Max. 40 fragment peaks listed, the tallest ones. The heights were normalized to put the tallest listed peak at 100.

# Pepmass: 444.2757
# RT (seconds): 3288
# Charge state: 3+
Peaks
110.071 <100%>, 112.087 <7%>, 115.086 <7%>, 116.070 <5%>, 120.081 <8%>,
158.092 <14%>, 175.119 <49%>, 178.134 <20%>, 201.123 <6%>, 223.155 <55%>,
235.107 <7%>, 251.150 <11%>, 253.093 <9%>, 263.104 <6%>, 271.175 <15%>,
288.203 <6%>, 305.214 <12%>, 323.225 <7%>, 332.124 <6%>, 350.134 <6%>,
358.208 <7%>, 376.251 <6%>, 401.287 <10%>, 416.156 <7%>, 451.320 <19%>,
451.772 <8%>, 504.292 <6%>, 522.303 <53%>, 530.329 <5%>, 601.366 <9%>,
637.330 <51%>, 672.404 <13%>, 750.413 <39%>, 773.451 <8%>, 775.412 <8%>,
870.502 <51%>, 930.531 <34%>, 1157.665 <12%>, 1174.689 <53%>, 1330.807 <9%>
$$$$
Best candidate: (+304.21)-RPTAAELLR
Estimated probability: 0.99
Monoisotopic mass: 1329.8053 Da
Share of listed intensity explained: 31%
Cleavages seen: 8 of 8
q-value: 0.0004
Neutral mass: 1329.805 Da
Order not fixed by the main ion series: none
Annotated peaks: imm. R-17 at 112.09, y1-17 at 158.09, y1 at 175.12, y2-17 at 271.18, y2 at 288.20, tag ion at 305.21, y3 at 401.29, y4 at 530.33, y5 at 601.37, y6 at 672.40, y7 at 773.45, y8 at 870.50, b6 at 930.53, precursor at 1330.81

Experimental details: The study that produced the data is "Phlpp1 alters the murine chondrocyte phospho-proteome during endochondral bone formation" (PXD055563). Source species: Mus musculus. Sample details: material: chondrocytes; extract: total protein (unenriched); fraction: 03. Peptides were generated by digestion with trypsin. Analysis was carried out on Orbitrap Fusion Lumos.